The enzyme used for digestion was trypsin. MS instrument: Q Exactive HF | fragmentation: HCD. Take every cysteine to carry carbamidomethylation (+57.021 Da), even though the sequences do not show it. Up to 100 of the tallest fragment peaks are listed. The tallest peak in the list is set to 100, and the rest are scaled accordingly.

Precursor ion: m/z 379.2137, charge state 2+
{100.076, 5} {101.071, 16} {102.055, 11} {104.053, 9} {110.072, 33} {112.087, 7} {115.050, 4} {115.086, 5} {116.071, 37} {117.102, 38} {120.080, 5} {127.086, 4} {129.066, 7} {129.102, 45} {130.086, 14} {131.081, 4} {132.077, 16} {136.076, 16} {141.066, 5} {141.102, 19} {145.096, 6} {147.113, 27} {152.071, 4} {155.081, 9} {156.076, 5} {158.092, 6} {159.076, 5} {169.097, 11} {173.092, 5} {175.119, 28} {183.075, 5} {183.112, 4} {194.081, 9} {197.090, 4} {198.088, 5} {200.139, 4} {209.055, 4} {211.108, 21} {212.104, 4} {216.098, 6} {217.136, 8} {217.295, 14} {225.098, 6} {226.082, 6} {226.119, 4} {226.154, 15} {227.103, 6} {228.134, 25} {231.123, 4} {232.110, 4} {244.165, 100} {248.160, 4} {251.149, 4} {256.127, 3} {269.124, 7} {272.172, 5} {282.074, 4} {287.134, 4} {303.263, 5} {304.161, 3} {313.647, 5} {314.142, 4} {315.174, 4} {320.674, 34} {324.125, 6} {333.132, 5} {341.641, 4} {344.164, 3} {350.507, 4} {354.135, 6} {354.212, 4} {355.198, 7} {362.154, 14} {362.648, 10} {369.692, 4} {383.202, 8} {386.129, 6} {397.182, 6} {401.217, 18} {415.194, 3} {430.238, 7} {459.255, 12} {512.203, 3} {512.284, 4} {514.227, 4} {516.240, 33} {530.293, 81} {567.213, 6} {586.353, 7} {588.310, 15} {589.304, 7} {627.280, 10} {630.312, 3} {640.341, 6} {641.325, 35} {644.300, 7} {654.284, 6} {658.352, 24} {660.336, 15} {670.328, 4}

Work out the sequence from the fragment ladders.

The precursor sits at m/z 379.2137 with charge 2+, so the neutral mass is 756.413 Da.

Series: y; read from: C-terminus; start: water plus a proton (19.018):
y1 147.113: +128.095 = K
y2 244.165: +97.052 = P
y4 459.255: +215.090 = maybe N + T, or Q + S; order not shown
y5 530.293: +71.038 = A
y6 658.352: +128.059 = Q
Intact peptide (MH+) less the final y ion: 99.07 = V

Reading, N- to C-terminus: VQA{215.090}PK (unresolved stretches are given as masses).

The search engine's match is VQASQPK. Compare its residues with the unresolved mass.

SQ accounts for the 215.090 gap (calc. 215.091).
Its calculated mass is 756.413 Da, and the precursor gives 756.413.

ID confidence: 98%
Peak labels:
ion	m/z
Q immonium	101.071
y1-H2O	129.102
y1-NH3	130.086
y1	147.113
a2	200.139
b2-NH3	211.108
y2-H2O	226.154
b2	228.134
y2	244.165
int(QAS-H2O)	269.124
int(QAS)	287.134
y6-H2O 2+	320.674
y3-H2O	354.212
y3-NH3	355.198
int(QASQ)	415.194
y4	459.255
y5-H2O	512.284
y5	530.293
y6-H2O	640.341
y6-NH3	641.325
y6	658.352